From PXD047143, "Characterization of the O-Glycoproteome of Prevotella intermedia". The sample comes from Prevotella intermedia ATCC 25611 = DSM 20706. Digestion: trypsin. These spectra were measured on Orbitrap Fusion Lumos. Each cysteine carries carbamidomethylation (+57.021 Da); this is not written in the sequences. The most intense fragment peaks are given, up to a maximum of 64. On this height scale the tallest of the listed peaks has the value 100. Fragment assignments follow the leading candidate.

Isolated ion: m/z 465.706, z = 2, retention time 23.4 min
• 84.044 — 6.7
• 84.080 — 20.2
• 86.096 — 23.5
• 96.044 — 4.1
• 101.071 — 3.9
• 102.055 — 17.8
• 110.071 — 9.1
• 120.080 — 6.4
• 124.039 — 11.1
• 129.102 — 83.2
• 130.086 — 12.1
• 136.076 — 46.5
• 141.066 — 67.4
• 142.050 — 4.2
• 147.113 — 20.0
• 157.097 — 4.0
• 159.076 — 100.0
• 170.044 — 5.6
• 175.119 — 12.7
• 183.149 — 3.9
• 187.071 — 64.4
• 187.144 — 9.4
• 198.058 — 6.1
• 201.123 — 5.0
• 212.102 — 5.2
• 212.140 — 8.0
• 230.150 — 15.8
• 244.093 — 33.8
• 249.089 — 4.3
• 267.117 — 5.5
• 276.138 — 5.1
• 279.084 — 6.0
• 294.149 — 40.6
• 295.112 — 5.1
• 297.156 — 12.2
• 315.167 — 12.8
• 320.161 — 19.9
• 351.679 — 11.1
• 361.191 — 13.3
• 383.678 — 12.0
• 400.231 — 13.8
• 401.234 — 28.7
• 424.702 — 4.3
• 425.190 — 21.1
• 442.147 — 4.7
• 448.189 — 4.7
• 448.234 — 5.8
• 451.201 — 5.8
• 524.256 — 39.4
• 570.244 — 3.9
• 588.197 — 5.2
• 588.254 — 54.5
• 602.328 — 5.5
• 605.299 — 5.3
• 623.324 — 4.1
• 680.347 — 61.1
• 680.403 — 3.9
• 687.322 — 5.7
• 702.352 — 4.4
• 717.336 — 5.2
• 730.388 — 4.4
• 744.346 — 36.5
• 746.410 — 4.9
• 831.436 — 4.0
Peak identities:
84.044 → imm E-H2O
84.080 → imm K-NH3
102.055 → imm E
129.102 → y1-H2O
130.086 → y1-NH3
136.076 → imm Y
147.113 → y1
159.076 → a2
187.071 → b2
230.150 → y2-CH4SO
244.093 → b3
276.138 → y2-H2O
294.149 → y2
320.161 → internal GVY
361.191 → y3-CH4SO
425.190 → y3
442.147 → internal YMM(ox)
451.201 → internal GVYM
524.256 → y4-CH4SO
570.244 → y4-H2O
588.254 → y4
623.324 → y5-CH4SO
680.347 → y6-CH4SO
687.322 → y5
744.346 → y6
Best match: GEGVYMM(ox)K (confidence 99%)
Modified residues: oxidation on M7
Formula: C39H63N9O13S2
Calculated monoisotopic mass: 929.3987 Da
Explained intensity: 67%
Bonds covered: 6 of 7
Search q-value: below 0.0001
From protein: Small ribosomal subunit protein bS16 (rpsP, A0A2A6ECG5)
Position in protein: 76-83
Organism: Prevotella intermedia
Residues whose order the peaks leave open: G1-E2